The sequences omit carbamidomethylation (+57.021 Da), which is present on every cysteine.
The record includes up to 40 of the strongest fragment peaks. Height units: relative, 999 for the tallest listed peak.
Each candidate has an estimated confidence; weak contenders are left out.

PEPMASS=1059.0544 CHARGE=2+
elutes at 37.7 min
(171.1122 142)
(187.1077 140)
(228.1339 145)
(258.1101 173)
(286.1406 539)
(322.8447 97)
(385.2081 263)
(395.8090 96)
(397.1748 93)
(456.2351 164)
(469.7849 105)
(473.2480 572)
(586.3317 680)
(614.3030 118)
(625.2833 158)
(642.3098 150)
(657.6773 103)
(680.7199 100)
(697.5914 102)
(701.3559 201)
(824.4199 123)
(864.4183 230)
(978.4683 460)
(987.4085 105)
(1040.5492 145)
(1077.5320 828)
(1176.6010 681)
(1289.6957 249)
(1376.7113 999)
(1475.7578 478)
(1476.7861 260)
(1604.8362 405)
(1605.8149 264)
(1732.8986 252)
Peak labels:
| m/z | ion |
|---|---|
| 473.25 | y4+ |
| 586.33 | y5+ +L |
| 701.36 | y6+ +D |
| 864.42 | y7+ +Y |
| 978.47 | y8+ +N |
| 1077.53 | y9+ +V |
| 1176.60 | y10+ +V |
| 1289.70 | y11+ +L |
| 1376.71 | y12+ +S |
| 1475.76 | y13+ +V |
| 1604.84 | y14+ +E |
| 1732.90 | y15+ +Q |
| 171.11 | b2+ +GL |
| 286.14 | b3+ +D |
| 385.21 | b4+ +V |
| 642.31 | b6+ +QE |
| 1040.55 | b10+ |
| 625.28 | b6-NH3+ |
| 187.11 | int VS |
| 228.13 | int VQ |
| 258.11 | int QE |
Candidates:
  GLDVQEVSLVVNYDLPNSR [99%]
Mods: none
Formula: C92H149N25O32
Error: +6.7 ppm
Intensity explained: 82%
Cleavages seen: 14 of 18
Order not shown by the fragments: G1-L2, P16-R19

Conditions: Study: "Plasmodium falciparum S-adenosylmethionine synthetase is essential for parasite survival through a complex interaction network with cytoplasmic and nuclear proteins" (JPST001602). Recorded for this sample: organism: Plasmodium falciparum; strain: NF54; extract: streptavidin pull-down of biotinylated proteins; method: nanoLC-MS/MS Orbitrap Exploris 480 DDA positive mode. Protease for the digest: trypsin. Fragmentation: HCD.